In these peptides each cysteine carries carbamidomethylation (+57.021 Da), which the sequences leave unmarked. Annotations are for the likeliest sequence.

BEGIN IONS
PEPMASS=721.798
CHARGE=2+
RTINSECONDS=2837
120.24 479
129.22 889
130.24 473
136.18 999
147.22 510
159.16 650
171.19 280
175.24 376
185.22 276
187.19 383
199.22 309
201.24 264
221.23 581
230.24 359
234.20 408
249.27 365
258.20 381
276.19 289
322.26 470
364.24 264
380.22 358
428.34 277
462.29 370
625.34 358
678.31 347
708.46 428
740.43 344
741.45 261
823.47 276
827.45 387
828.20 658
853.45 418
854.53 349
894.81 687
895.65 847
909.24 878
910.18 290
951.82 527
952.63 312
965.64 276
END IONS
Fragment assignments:
147.22: y1
276.19: y2
462.29: y3
625.34: y4
740.43: y5
853.45: y6
187.19: b2
129.22: y1-H2O
136.18: immonium Y
Call: DANCELDYWEK
Estimated confidence: 99%
Next best: n/a
Modifications: only the fixed ones
Formula: C62H87N15O23S
Theoretical neutral mass: 1441.5820 Da
Matched intensity: 26%
Bond coverage: 7 of 10
From protein: Glyoxylate reductase/hydroxypyruvate reductase (A0A913XUT6)
Residues: 20-30
Neutral mass: 1441.581 Da

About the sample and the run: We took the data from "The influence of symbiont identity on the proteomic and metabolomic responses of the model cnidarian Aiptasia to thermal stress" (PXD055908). Species of origin: Exaiptasia diaphana. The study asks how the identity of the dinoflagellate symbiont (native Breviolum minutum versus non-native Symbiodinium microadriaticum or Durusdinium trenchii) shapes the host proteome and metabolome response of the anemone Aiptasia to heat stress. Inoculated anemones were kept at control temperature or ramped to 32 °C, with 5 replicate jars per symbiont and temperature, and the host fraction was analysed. Sample details: material: host tissue fraction (symbionts removed). The protein sample was treated with trypsin for digestion. The instrument was Orbitrap Fusion Lumos, and the fragmentation method was HCD. Fragment m/z values are accurate only to about 0.5.